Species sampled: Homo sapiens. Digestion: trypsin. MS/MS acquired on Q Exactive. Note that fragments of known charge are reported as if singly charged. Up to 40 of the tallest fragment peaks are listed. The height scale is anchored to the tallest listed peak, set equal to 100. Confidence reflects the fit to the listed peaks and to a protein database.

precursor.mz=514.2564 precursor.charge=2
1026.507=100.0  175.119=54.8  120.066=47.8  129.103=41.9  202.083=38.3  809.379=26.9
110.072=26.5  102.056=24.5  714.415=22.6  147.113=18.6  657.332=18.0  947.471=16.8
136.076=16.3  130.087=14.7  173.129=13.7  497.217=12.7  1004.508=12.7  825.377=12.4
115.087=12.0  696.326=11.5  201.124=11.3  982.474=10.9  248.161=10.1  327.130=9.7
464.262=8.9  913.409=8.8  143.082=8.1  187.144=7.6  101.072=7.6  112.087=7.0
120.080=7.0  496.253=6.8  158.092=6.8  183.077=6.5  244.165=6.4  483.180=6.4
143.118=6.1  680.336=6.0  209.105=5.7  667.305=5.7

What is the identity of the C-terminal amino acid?
Threonine (T).

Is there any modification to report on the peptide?
None.

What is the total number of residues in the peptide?
Residues: 10.

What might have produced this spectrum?
AALAHSEEVT
Estimated probability: 99%

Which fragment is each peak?
y1+ at 120.066; b8+ at 809.379; imm(H) at 110.072; y1-H2O+ at 102.056; a2+ at 115.087; y2-H2O+ at 201.124; b5+ at 464.262; b2+ at 143.082; b7+ at 680.336

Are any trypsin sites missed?
None present.

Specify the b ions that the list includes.
b2, b5, b7 and b8.

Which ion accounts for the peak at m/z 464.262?
The peak at m/z 464.262 belongs to b5+, i.e. the first 5 residues (AALAH), charge 1+.

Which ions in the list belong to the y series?
y1.